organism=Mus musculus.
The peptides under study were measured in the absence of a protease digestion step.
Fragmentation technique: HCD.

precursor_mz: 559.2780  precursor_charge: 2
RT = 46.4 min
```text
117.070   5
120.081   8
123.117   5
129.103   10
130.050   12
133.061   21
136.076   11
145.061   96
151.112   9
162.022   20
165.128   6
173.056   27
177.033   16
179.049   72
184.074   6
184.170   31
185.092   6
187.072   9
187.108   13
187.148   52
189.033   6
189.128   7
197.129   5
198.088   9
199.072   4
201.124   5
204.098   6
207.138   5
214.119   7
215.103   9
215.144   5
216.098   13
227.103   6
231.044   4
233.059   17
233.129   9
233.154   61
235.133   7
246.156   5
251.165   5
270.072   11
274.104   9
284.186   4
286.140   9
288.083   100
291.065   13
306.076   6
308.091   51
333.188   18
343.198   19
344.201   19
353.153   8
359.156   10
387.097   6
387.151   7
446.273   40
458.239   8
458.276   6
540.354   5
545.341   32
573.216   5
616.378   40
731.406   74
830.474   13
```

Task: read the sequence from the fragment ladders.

The 2+ precursor at m/z 559.2780 corresponds to a neutral mass of 1116.541 Da.

y ions: C-terminus first, starting mass water plus a proton (19.018):
y2 246.156: +227.138 = tentatively A + R, or L/I + N, or Q + V, order unknown
y3 333.188: +87.032 = S
y4 446.273: +113.085 = L/I
y5 545.341: +99.068 = V
y6 616.378: +71.037 = A
y7 731.406: +115.028 = D
y8 830.474: +99.068 = V
Remaining mass between the last y ion and MH+: 287.07 = a stretch of undetermined residues

b ladder, starting at 1.007 for a proton, read from the N-terminus:
b2 173.056: +172.049 = tentatively D + G, order unknown
b3 288.083: +115.027 = D
b4 387.151: +99.068 = V
b 573.216: +186.065 = tentatively W, or A + D, or E + G, order unknown

From these steps alone: <gap 172.049>DVDAVLS<gap 227.138>. L stands for leucine or isoleucine, which have the same mass.

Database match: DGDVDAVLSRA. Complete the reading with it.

DG weighs 172.048, for the gap of 172.049.
RA weighs 227.138, for the gap of 227.138.
Whole peptide: calculated 1116.541 Da, measured 1116.541.

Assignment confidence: firm
Peak annotations:
- a2, 145.06
- b2, 173.06
- int. DA, 187.07
- int. DV-CO, 187.11
- int. LS, 201.12
- int. DV, 215.10
- y2, 246.16
- b3-H2O, 270.07
- int. VDA, 286.14
- b3, 288.08
- y3, 333.19
- a4, 359.16
- b4, 387.15
- y4, 446.27
- y5, 545.34
- b6, 573.22
- y6, 616.38
- y7, 731.41
- y8, 830.47